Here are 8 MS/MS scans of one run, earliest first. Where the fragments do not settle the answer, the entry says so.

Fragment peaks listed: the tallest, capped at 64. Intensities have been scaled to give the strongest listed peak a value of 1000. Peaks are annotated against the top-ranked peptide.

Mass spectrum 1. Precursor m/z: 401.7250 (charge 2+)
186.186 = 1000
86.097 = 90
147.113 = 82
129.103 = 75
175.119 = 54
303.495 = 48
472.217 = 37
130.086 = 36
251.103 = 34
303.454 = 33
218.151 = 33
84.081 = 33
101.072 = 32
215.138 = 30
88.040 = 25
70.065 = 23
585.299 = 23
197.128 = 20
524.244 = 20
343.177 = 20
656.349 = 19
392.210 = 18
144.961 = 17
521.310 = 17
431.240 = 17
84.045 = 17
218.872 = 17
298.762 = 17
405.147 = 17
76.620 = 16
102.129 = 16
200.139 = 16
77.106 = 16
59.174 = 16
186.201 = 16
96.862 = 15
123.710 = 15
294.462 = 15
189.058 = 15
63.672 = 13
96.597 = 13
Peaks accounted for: none
Shortlist: not identified
Precursor neutral mass: 801.435 Da

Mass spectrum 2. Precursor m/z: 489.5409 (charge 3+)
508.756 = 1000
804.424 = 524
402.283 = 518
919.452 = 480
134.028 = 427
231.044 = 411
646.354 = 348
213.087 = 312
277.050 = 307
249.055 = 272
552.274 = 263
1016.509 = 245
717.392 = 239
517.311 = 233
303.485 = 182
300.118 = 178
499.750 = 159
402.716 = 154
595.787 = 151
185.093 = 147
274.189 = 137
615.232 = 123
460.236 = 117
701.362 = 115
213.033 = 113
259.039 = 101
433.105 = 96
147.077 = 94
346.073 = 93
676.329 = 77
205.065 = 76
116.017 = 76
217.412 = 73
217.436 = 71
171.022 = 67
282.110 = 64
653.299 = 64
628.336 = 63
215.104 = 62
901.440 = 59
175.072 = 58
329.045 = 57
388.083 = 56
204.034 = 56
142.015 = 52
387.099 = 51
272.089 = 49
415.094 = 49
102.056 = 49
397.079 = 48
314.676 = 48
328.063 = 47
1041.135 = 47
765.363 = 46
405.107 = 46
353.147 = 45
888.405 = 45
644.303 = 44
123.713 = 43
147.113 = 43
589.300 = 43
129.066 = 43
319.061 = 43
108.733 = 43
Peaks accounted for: {"147.11": "y1", "402.28": "y3", "517.31": "y4", "646.35": "y5", "717.39": "y6", "804.42": "y7", "402.72": "y7 2+", "919.45": "y8", "1016.51": "y9", "508.76": "y9 2+", "552.27": "y10 2+", "595.79": "y11 2+", "653.30": "y12 2+", "277.05": "b2", "314.68": "y5-H2O 2+", "901.44": "y8-H2O", "499.75": "y9-H2O 2+", "644.30": "y12-H2O 2+", "259.04": "b2-H2O", "346.07": "b3-H2O", "433.11": "b4-H2O", "134.03": "a1", "249.06": "a2", "147.08": "int. SS-CO", "175.07": "int. SS", "185.09": "int. SP", "213.09": "int. PD", "215.10": "int. DV", "282.11": "int. SPD-H2O", "300.12": "int. SPD", "615.23": "int. PDSAED", "102.06": "immonium E"}
Shortlist:
#1 C[+58.0055]DSSPDSAEDVRK - 0.90
Precursor neutral mass: 1465.601 Da

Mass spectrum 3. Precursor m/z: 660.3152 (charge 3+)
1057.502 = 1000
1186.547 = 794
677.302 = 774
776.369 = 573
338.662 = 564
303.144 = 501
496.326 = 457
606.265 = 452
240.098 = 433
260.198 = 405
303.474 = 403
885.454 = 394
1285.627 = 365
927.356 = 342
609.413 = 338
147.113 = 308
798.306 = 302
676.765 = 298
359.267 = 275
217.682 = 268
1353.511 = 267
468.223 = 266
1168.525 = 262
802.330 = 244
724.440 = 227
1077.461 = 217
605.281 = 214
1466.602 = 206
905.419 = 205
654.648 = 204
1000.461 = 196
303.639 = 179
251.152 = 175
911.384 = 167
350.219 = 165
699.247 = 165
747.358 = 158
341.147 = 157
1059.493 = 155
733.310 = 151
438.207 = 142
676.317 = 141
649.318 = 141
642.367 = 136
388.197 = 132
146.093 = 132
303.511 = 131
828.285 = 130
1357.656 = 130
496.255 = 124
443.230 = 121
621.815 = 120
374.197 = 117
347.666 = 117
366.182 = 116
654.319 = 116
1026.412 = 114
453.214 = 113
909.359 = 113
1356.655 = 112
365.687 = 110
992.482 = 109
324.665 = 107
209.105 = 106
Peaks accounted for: {"147.11": "y1", "260.20": "y2", "359.27": "y3", "496.33": "y4", "609.41": "y5", "724.44": "y6", "885.45": "y7", "443.23": "y7 2+", "1057.50": "y9", "1186.55": "y10", "1285.63": "y11", "1356.66": "y12", "747.36": "y13 2+", "347.67": "b6 2+", "1168.53": "y10-H2O", "240.10": "b2-NH3", "341.15": "b3-NH3", "468.22": "b4-H2O", "605.28": "b5-H2O", "606.27": "b5-NH3", "303.14": "b5-H2O 2+", "303.64": "b5-NH3 2+", "676.32": "b6-H2O", "677.30": "b6-NH3", "338.66": "b6-H2O 2+", "776.37": "b7-NH3", "388.20": "b7-H2O 2+", "905.42": "b8-NH3", "453.21": "b8-NH3 2+", "1077.46": "b10-NH3", "1353.51": "b12-NH3", "676.77": "b12-H2O 2+", "1466.60": "b13-NH3", "733.31": "b13-H2O 2+", "802.33": "b14-NH3 2+", "654.32": "parent-H2O 3+", "654.65": "parent-NH3 3+", "209.11": "int. HA", "251.15": "int. IH", "350.22": "int. IHV", "1357.66": "y12 iso1"}
Shortlist:
#1 QQTQHAVEGDC[+58.0055]DIHVLK - 0.90
Precursor neutral mass: 1977.924 Da

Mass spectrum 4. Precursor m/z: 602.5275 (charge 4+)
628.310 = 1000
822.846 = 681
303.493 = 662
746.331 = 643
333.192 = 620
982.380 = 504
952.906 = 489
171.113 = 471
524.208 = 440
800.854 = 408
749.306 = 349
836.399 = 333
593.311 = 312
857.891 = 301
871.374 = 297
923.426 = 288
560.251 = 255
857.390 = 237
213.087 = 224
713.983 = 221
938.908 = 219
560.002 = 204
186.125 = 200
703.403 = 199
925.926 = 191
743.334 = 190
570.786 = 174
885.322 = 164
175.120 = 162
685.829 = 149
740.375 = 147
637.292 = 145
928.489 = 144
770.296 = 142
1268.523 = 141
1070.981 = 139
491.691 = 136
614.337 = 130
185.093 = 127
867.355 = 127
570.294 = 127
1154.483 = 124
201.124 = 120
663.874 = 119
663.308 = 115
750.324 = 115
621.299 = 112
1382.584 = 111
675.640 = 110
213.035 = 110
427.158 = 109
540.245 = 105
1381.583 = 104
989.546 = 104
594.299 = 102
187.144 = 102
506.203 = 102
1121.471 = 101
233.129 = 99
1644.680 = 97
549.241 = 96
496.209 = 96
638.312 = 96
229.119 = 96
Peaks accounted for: {"333.19": "y2", "593.31": "y4", "740.38": "y5", "628.31": "y9 2+", "685.83": "y10 2+", "743.33": "y11 2+", "800.85": "y12 2+", "857.39": "y13 2+", "925.93": "y14 2+", "675.64": "y16 3+", "713.98": "y17 3+", "746.33": "y18 3+", "560.00": "y18 4+", "171.11": "b2", "427.16": "int. DSSH", "524.21": "int. PDSSH", "637.29": "int. PDSSHL", "560.25": "y18 4+ iso1", "857.89": "y13 2+ iso1"}
Shortlist:
#1 AVPDSSHLDDDERTEFPYWK - 0.99
Precursor neutral mass: 2406.081 Da

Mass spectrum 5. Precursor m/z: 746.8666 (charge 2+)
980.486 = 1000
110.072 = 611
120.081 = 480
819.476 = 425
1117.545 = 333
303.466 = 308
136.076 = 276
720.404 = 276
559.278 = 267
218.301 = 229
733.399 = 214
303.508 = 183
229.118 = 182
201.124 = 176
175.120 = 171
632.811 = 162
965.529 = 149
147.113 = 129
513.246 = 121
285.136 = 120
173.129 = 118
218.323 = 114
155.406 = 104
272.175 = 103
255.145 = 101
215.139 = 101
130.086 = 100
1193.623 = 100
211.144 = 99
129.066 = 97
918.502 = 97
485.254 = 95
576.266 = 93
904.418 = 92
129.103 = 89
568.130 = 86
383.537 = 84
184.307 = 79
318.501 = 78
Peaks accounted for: {"175.12": "y1", "272.18": "y2", "720.40": "y6", "819.48": "y7", "980.49": "y8", "1117.55": "y9", "559.28": "y9 2+", "632.81": "y10 2+", "229.12": "b2", "513.25": "b4", "255.15": "y2-NH3", "201.12": "a2", "485.25": "a4", "211.14": "int. LP", "215.14": "int. TL", "285.14": "int. FH", "110.07": "immonium H", "120.08": "immonium F"}
Shortlist:
#1 DLFHC[+58.0055]VSFTLPR - 0.90
Precursor neutral mass: 1491.719 Da

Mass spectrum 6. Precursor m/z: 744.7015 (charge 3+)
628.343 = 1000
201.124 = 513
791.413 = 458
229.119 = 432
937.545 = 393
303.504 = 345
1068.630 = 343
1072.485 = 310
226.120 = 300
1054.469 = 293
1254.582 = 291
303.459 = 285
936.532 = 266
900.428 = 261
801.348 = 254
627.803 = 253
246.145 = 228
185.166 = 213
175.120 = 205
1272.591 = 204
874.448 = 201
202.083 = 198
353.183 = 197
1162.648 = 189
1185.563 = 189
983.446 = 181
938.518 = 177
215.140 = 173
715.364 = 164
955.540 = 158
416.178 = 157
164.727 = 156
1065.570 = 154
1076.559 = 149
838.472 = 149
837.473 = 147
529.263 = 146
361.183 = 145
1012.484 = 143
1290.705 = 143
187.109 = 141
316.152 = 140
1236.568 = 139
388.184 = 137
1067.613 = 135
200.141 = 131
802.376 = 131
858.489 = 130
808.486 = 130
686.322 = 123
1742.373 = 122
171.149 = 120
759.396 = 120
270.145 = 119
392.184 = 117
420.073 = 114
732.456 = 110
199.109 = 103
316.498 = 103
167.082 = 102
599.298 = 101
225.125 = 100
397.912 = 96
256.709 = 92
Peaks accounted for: none
Shortlist: not identified
Precursor neutral mass: 2231.083 Da

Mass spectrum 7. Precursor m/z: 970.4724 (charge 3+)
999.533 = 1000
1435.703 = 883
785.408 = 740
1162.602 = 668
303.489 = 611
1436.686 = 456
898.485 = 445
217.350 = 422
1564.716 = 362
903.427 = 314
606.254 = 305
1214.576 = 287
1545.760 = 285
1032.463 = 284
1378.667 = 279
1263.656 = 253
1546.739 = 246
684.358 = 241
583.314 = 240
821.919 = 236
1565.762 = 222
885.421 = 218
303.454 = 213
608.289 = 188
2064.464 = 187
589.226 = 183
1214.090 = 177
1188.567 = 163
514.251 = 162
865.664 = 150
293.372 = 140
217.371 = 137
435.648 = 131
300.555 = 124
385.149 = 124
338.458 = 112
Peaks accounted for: {"583.31": "y5", "684.36": "y6", "785.41": "y7", "898.49": "y8", "999.53": "y9", "1162.60": "y10", "1263.66": "y11", "1378.67": "y12", "1435.70": "y13", "1564.72": "y14", "606.25": "b6", "903.43": "b9", "1032.46": "b10", "1546.74": "y14-H2O", "589.23": "b6-NH3", "885.42": "b9-H2O", "1214.58": "b12-H2O"}
Shortlist:
#1 M(ox)GNSLSPTVEVTLEGDTYTLTTTSTFK - 0.99
Precursor neutral mass: 2908.395 Da

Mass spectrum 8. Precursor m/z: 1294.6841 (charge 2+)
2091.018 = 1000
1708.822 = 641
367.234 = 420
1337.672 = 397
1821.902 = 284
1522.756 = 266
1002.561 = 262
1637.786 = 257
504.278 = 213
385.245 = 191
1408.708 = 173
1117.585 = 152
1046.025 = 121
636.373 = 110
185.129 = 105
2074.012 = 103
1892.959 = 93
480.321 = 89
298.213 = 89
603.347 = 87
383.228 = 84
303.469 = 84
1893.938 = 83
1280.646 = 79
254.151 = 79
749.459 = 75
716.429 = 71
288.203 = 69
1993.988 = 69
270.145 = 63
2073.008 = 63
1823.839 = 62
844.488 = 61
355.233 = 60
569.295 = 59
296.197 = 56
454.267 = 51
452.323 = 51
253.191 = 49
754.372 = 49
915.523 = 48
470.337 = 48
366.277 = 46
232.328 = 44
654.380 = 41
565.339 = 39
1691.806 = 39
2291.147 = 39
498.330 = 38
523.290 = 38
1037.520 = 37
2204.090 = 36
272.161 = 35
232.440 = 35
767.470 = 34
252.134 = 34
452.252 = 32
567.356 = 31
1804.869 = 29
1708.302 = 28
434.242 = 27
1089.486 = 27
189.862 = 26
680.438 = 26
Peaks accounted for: {"288.20": "y2", "504.28": "y4", "603.35": "y5", "716.43": "y6", "844.49": "y7", "915.52": "y8", "1002.56": "y9", "1117.59": "y10", "1280.65": "y11", "1337.67": "y12", "1408.71": "y13", "1522.76": "y14", "1637.79": "y15", "1708.82": "y16", "1821.90": "y17", "1892.96": "y18", "1993.99": "y19", "2091.02": "y20", "1046.03": "y20 2+", "2291.15": "y22", "185.13": "b2", "298.21": "b3", "385.25": "b4", "498.33": "b5", "767.47": "b8", "1691.81": "y16-NH3", "1804.87": "y17-NH3", "2073.01": "y20-H2O", "2074.01": "y20-NH3", "1037.52": "y20-NH3 2+", "367.23": "b4-H2O", "480.32": "b5-H2O", "749.46": "b8-H2O", "470.34": "a5", "252.13": "int. PTA-H2O", "270.15": "int. PTA", "383.23": "int. LPTA", "454.27": "int. PTAIA", "569.30": "int. PTAIAD"}
Shortlist:
#1 ALLSLPTAIADNAGYDSAQLVSELR - 0.99
Precursor neutral mass: 2587.354 Da

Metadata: The sample was taken from Drosophila melanogaster. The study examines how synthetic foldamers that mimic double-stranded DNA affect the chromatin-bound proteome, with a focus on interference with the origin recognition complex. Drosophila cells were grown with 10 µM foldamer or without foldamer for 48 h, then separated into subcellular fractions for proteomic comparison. Sample conditions: material: cultured cells; medium: Schneider's Drosophila medium; time: 48 h. Protease used: trypsin. These are HCD spectra acquired on Q Exactive HF.